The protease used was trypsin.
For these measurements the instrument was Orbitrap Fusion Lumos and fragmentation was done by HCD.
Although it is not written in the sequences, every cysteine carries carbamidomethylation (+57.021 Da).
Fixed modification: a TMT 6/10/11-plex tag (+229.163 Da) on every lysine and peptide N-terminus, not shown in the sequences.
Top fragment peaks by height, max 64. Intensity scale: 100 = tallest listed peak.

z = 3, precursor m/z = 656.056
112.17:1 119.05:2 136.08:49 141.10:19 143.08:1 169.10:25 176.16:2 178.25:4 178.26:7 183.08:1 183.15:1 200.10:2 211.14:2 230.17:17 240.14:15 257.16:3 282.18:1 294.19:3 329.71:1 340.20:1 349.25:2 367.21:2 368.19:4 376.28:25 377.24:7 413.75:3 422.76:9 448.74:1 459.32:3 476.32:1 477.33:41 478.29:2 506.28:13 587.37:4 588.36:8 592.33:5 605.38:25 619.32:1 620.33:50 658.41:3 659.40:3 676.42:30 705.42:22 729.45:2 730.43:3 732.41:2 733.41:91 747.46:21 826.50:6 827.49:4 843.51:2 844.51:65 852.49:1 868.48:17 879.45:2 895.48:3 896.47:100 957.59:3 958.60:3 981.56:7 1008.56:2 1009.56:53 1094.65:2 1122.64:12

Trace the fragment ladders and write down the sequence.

Neutral mass 1965.146 Da (precursor m/z 656.056, 3+).

y series, C-terminal end first, starting from the mass of water plus a proton (19.018):
y1 376.28: +357.26 = K(+229.16)
y2 477.33: +101.05 = T
y3 605.38: +128.05 = Q
y4 676.42: +71.04 = A
y5 747.46: +71.04 = A
y6 844.51: +97.05 = P
y7 957.59: +113.08 = L/I
Final y -> MH+: 1008.56 = a gap that this step does not resolve

b ions in order from the N-terminus, measured from a proton (1.007):
b1 377.24: +376.23 = F with the terminal +229.16
b2 506.28: +129.04 = E
b3 620.33: +114.05 = N
b4 733.41: +113.08 = L/I
b5 896.47: +163.06 = Y
b6 1009.56: +113.09 = L/I
b7 1122.64: +113.08 = L/I

The match is FENLYLLPAAQTK (calculated mass 1965.134 Da). Note that the steps do not separate L from I.

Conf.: very high
Fragment matches: 896.47: b5, 733.41: b4, 844.51: y6, 1009.56: b6, 620.33: b3, 136.08: immonium Y, 477.33: y2, 676.42: y4, 169.10: int PA, 605.38: y3, 376.28: y1, 705.42: a4, 747.46: y5, 141.10: int PA-CO, 868.48: a5, 230.17: cleaved tag, 240.14: int PAA, 506.28: b2, 1122.64: b7, 422.76: y6++, 588.36: y3-NH3, 377.24: b1, 981.56: a6, 826.50: y6-H2O, 592.33: a3, 587.37: y3-H2O, 368.19: int PAAQ, 827.49: y6-NH3, 659.40: y4-NH3, 730.43: y5-NH3, 658.41: y4-H2O, 459.32: y2-H2O, 294.19: y3-H2O++, 413.75: y6-H2O++, 958.60: y7 M+1, 957.59: y7, 879.45: b5-NH3, 211.14: int LP, 1094.65: a7, 200.10: int AQ, 729.45: y5-H2O, 478.29: a2, 349.25: a1, 282.18: int LPA, 143.08: int AA, 183.15: int LP-CO, 329.71: y4-H2O++